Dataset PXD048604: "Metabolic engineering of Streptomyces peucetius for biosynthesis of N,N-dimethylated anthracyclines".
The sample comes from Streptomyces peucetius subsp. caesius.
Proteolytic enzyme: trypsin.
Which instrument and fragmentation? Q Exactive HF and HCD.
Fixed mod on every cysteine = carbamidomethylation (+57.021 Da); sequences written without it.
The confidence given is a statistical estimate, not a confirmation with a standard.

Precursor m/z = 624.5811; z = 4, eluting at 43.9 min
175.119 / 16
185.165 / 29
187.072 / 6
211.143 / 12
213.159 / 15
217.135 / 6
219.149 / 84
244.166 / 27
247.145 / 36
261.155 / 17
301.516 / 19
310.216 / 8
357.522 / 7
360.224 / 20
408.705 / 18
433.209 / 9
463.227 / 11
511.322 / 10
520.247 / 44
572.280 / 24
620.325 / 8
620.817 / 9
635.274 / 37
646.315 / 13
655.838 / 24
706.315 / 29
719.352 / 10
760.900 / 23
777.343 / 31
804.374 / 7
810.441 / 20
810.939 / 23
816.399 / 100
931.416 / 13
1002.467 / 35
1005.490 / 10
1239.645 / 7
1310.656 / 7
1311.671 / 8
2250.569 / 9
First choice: LGEEKTPVTFHAPLVVAADGNSSR, 90%
Modified residues: none
Elemental formula: C109H175N31O36
Calculated mass: 2494.2816 Da
Error: +5.5 ppm
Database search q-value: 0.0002
Neutral mass: 2494.295 Da
Residues whose order the peaks leave open: L1-H11, P13-L14, N21-S23
Labelled peaks: 175.119: y1 | 463.227: y4 | 520.247: y5 | 620.325: b11^2+ | 635.274: y6 | 655.838: b12^2+ | 706.315: y7 | 760.900: b14^2+ | 777.343: y8 | 810.441: b15^2+ | 810.939: b15^2+ iso1 | 1239.645: b11 | 1310.656: b12 | 1311.671: b12 iso1
Likely co-fragmented peptide: FVADPFGGPGER [z=2] - 247.145: b2 | 433.209: b4 | 572.280: y6 | 719.352: y7 | 816.399: y8 | 1002.467: y10